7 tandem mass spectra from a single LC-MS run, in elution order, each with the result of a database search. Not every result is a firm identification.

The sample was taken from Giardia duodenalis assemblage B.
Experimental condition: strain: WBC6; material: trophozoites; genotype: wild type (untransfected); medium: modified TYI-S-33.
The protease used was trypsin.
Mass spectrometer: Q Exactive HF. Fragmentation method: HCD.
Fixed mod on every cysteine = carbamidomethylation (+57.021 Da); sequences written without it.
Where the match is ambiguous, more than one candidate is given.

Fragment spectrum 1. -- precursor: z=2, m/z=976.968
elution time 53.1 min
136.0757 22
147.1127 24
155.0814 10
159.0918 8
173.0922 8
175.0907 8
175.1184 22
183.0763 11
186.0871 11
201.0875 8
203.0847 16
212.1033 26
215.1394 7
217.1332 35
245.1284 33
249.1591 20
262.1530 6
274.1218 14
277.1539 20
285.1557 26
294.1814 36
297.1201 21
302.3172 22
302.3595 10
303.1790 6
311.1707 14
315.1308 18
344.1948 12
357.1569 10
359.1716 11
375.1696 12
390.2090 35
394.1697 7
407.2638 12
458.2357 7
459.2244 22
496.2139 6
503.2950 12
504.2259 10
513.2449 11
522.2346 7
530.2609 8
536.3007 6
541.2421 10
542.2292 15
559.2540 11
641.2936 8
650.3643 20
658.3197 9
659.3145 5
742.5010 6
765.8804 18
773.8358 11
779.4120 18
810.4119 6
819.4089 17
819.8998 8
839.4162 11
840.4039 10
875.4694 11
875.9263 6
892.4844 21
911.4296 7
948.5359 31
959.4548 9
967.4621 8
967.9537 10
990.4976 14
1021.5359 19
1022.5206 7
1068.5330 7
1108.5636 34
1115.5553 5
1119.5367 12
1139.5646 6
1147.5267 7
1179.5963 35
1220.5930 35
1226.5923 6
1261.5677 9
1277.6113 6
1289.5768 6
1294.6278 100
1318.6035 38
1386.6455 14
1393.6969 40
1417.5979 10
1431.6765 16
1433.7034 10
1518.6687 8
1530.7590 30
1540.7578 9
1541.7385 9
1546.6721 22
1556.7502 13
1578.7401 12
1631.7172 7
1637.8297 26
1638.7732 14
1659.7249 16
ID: unassigned

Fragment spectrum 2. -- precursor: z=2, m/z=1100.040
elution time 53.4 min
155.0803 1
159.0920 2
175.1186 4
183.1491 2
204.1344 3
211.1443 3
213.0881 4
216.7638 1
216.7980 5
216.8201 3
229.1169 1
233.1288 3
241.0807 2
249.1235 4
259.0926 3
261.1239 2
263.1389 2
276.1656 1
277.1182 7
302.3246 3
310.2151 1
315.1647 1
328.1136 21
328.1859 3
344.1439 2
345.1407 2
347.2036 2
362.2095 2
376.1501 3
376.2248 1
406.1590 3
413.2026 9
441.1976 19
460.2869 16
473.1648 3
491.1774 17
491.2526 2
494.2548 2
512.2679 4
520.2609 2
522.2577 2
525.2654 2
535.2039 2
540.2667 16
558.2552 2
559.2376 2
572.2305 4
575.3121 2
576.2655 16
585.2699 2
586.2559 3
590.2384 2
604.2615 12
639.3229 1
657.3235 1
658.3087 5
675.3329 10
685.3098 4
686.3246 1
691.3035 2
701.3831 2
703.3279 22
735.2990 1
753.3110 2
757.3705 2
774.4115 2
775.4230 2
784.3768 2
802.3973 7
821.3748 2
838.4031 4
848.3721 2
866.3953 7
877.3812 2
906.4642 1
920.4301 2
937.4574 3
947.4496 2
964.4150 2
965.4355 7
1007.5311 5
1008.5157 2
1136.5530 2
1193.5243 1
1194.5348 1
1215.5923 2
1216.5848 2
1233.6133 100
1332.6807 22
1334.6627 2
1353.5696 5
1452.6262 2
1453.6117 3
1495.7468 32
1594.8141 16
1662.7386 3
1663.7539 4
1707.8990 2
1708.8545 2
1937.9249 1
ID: YPDDIVYVPETMSIDLATR picked at isotope +1, 99%
Theoretical neutral mass: 2197.0613 Da
Matched intensity: 70%
Assigned peaks: 175.1186: y(1), 213.0881: PD internal, 229.1169: DI internal, 233.1288: a(2), 261.1239: b(2), 263.1389: VY internal, 276.1656: y(2), 328.1136: PDD internal, 328.1859: DIV internal, 344.1439: DDI internal, 347.2036: y(3), 362.2095: VYV internal, 376.1501: b(3), 376.2248: IVY internal, 441.1976: PDDI internal, 460.2869: y(4), 473.1648: b(4)-H2O, 491.1774: b(4), 491.2526: DIVY internal, 540.2667: PDDIV internal, 575.3121: y(5), 576.2655: a(5), 586.2559: b(5)-H2O, 604.2615: b(5), 675.3329: a(6), 703.3279: b(6), 775.4230: y(7), 838.4031: a(7), 866.3953: b(7), 906.4642: y(8), 947.4496: b(8)-H2O, 1136.5530: y(10), 1215.5923: y(11)-H2O, 1216.5848: y(11)-NH3, 1233.6133: y(11), 1332.6807: y(12), 1495.7468: y(13), 1594.8141: y(14), 1707.8990: y(15)

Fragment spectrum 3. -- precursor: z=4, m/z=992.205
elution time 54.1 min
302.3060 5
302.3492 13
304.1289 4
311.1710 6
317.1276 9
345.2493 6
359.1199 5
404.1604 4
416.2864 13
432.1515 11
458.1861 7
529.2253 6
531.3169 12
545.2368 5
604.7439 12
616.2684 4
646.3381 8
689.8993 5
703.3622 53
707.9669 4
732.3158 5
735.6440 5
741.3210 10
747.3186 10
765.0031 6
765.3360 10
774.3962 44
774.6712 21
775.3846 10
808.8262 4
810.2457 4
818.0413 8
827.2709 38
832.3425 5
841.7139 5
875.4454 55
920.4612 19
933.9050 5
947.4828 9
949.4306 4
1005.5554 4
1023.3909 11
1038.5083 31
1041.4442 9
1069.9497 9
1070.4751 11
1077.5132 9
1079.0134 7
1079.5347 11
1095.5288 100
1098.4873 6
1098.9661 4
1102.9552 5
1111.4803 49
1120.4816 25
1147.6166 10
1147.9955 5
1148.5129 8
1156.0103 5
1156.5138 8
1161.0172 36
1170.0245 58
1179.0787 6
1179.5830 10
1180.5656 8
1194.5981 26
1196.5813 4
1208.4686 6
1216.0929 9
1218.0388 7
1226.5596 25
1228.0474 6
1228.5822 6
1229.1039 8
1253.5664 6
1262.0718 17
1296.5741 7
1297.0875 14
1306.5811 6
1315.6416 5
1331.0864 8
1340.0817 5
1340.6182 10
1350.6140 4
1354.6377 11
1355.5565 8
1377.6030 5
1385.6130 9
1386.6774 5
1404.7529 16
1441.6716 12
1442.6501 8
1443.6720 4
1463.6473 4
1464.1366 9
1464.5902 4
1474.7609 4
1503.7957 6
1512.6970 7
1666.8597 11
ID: DHGCNGGEPVNAFNFLHNTGTVLASCVGYTAGDDAVVK picked at isotope +2, 99%
Theoretical neutral mass: 3962.7952 Da
Matched intensity: 66%
Assigned peaks: 311.1710: PVN internal, 317.1276: CVG internal, 345.2493: y(3), 359.1199: AGDD internal, 404.1604: SCVG internal, 416.2864: y(4), 531.3169: y(5), 604.7439: b(12)^2, 646.3381: y(6), 703.3622: y(7), 747.3186: b(21)^3, 774.3962: y(8), 808.8262: b(15)^2, 810.2457: b(8)-NH3, 818.0413: b(23)^3, 827.2709: b(8), 841.7139: b(24)^3, 875.4454: y(9), 933.9050: b(17)^2, 1023.3909: b(10), 1038.5083: y(10), 1041.4442: b(19)^2, 1069.9497: b(20)^2, 1077.5132: y(11)-H2O, 1095.5288: y(11), 1111.4803: b(21)-H2O^2, 1120.4816: b(21)^2, 1161.0172: b(22)-H2O^2, 1170.0245: b(22)^2, 1194.5981: y(12), 1208.4686: b(12), 1218.0388: b(23)-NH3^2, 1226.5596: b(23)^2, 1253.5664: b(24)-NH3^2, 1262.0718: b(24)^2, 1296.5741: b(25)-H2O^2, 1297.0875: b(25)-NH3^2, 1354.6377: y(13), 1355.5565: b(13), 1385.6130: b(26)^2, 1441.6716: y(14), 1463.6473: b(28)^2, 1464.1366: b(28)^2 13C, 1512.6970: y(15)

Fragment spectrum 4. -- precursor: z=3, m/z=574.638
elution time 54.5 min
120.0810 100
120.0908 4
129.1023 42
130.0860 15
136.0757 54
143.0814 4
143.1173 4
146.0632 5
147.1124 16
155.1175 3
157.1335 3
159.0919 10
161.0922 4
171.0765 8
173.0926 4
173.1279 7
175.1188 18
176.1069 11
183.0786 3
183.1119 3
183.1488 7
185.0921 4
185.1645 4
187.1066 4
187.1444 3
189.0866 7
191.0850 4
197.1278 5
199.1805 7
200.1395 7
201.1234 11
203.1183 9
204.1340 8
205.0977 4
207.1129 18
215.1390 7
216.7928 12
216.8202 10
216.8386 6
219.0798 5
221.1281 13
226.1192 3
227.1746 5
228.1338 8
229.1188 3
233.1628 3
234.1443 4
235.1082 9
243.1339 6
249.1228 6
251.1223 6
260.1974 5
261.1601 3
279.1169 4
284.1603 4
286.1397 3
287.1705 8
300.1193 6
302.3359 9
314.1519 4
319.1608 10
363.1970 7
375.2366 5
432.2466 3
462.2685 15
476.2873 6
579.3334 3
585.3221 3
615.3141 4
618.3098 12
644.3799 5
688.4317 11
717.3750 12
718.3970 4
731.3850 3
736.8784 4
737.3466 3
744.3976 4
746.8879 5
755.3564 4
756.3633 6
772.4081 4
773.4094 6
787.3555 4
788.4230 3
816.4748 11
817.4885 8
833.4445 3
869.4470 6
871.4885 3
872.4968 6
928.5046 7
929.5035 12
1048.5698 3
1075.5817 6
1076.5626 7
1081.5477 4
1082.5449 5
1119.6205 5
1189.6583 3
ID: MSIITSLSTAVDALN(+0.98)GK, 90%
Theoretical neutral mass: 1720.8917 Da
Matched intensity: 18%
Assigned peaks: 129.1023: y(1)-H2O, 130.0860: y(1)-NH3, 147.1124: y(1), 187.1066: y(2)-NH3, 191.0850: a(2), 204.1340: y(2), 219.0798: b(2), 314.1519: b(3)-H2O, 319.1608: y(3), 432.2466: y(4), 615.3141: b(6)-H2O, 618.3098: y(6), 717.3750: y(7), 833.4445: b(8)

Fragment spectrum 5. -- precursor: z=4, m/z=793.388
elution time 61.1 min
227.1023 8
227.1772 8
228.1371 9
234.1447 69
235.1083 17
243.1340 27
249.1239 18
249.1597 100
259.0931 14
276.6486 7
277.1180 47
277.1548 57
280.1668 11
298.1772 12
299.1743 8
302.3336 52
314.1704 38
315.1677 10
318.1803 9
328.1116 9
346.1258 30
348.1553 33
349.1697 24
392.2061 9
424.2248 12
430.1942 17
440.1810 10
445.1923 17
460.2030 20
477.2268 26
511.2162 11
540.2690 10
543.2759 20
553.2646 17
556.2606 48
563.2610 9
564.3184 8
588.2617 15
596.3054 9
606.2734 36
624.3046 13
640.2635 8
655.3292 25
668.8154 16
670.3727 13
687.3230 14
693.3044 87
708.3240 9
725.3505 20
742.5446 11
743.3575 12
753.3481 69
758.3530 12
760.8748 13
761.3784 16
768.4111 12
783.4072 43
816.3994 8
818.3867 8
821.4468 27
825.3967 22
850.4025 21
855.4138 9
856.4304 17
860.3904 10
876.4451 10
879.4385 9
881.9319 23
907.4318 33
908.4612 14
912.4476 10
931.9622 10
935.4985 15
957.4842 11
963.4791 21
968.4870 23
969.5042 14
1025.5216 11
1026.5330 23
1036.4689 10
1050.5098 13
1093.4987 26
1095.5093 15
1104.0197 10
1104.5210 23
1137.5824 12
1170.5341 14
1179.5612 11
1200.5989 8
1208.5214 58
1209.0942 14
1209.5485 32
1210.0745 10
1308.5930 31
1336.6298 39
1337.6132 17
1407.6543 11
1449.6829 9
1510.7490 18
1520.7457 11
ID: LYFEAEPISEEVIEAIKDGEITSEQDSK picked at isotope +1, 99%
Theoretical neutral mass: 3168.5238 Da
Matched intensity: 69%
Assigned peaks: 227.1023: EP internal, 234.1447: y(2), 243.1340: IE internal, 249.1239: FE-CO internal, 249.1597: a(2), 259.0931: EE internal, 277.1180: FE internal, 277.1548: b(2), 280.1668: PIS-H2O internal, 298.1772: PIS internal, 314.1704: IEA internal, 328.1116: SEE-H2O internal, 346.1258: SEE internal, 348.1553: FEA internal, 349.1697: y(3), 424.2248: b(3), 430.1942: KDGE internal, 440.1810: YFE internal, 445.1923: SEEV internal, 460.2030: y(4)-NH3, 477.2268: y(4), 511.2162: YFEA internal, 553.2646: b(4), 556.2606: PISEE internal, 588.2617: y(5)-H2O, 596.3054: a(5), 606.2734: y(5), 624.3046: b(5), 655.3292: PISEEV internal, 668.8154: y(12)^2, 693.3044: y(6), 725.3505: y(13)^2, 753.3481: b(6), 760.8748: y(14)^2, 761.3784: y(14)^2 13C, 816.3994: y(15)-H2O^2, 825.3967: y(15)^2, 850.4025: b(7), 881.9319: y(16)^2, 907.4318: y(8), 963.4791: b(8), 1036.4689: y(9), 1050.5098: b(9), 1093.4987: y(10), 1095.5093: y(20)-NH3^2, 1104.0197: y(20)^2, 1104.5210: y(20)^2 13C, 1179.5612: b(10), 1200.5989: y(22)-NH3^2, 1208.5214: y(11), 1209.0942: y(22)^2, 1308.5930: b(11), 1336.6298: y(12), 1407.6543: b(12), 1449.6829: y(13), 1520.7457: b(13)

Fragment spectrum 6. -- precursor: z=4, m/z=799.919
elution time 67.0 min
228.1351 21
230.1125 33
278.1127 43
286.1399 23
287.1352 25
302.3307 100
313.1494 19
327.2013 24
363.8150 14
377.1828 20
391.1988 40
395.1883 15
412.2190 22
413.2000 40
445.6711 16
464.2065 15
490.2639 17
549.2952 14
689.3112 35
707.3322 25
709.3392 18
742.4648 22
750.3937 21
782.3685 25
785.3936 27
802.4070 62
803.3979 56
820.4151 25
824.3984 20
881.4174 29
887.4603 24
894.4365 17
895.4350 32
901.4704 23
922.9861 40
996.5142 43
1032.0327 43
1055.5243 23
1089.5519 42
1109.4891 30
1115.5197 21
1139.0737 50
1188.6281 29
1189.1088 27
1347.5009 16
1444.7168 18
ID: QTTVYNLVVDAFAFVRPHELIESVYER picked at isotope +1, 90%
Theoretical neutral mass: 3194.6400 Da
Matched intensity: 63%
Assigned peaks: 228.1351: NL internal, 230.1125: b(2), 278.1127: YN internal, 286.1399: VDA internal, 287.1352: y(2)-NH3, 313.1494: b(3)-H2O, 327.2013: NLV internal, 377.1828: VYN internal, 412.2190: b(4)-H2O, 413.2000: b(4)-NH3, 490.2639: VYNL internal, 689.3112: b(6)-H2O, 707.3322: b(6), 782.3685: y(6), 802.4070: b(7)-H2O, 803.3979: b(7)-NH3, 820.4151: b(7), 887.4603: y(14)^2, 895.4350: y(7), 901.4704: b(8)-H2O, 922.9861: y(15)^2, 996.5142: y(16)^2, 1032.0327: y(17)^2, 1089.5519: y(18)^2, 1139.0737: y(19)^2, 1188.6281: y(20)^2

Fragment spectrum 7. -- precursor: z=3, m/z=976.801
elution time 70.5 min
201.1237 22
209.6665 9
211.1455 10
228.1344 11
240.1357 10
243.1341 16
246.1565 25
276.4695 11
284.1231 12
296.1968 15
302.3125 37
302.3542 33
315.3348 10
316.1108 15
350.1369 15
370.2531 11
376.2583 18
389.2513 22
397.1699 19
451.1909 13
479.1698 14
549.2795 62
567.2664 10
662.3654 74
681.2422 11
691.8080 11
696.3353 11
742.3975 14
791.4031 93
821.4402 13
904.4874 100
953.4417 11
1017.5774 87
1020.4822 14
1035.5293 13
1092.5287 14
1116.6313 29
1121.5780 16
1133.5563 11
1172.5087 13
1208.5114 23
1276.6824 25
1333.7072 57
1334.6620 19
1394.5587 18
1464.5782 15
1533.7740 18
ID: EGEYYGPPSDIWSLGCVLLELCTLR picked at isotope +1, 99%
Theoretical neutral mass: 2926.3881 Da
Matched intensity: 61%
Assigned peaks: 201.1237: SL internal, 243.1341: LE internal, 316.1108: b(3), 350.1369: GEY internal, 389.2513: y(3), 397.1699: PPSD internal, 479.1698: b(4), 549.2795: y(4), 662.3654: y(5), 681.2422: b(6)-H2O, 696.3353: PPSDIW internal, 791.4031: y(6), 904.4874: y(7), 1017.5774: y(8), 1116.6313: y(9), 1208.5114: b(11), 1276.6824: y(10), 1333.7072: y(11)